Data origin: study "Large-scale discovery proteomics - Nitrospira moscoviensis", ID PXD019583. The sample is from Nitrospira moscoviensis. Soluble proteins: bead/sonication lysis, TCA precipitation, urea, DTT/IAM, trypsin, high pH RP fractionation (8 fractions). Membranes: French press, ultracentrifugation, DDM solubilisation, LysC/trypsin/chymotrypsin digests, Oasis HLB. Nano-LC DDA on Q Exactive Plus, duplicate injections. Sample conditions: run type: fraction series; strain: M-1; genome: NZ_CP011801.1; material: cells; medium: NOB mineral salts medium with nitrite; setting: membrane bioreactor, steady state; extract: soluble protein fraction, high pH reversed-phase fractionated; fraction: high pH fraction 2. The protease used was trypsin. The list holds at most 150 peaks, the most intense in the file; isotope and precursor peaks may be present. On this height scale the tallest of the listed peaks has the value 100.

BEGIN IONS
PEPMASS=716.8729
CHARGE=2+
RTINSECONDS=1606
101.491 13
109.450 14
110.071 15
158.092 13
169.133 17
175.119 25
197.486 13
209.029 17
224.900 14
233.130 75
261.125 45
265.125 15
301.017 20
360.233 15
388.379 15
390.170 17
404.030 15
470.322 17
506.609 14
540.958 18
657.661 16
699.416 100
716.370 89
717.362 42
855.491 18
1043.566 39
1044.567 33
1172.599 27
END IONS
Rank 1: M[Oxidation]IESTGVPIEGKR
Confidence in the match: confident
Error: -5.5 ppm
Share of listed intensity explained: 53%
Protein: Bifunctional protein FolD (folD, A0A0K2G8C4)
Measured neutral mass: 1431.731 Da
Order not shown by the fragments: M1-I2, S4-T5, G6-V7, P8-E10, G11-K12
Peak assignments: y1-17 (158.092), y1 (175.119), a2 (233.130), b2 (261.125), y3 (360.233), b3 (390.170), y6 (699.416), y8 (855.491), y10 (1043.566), y10 iso1 (1044.567), y11 (1172.599)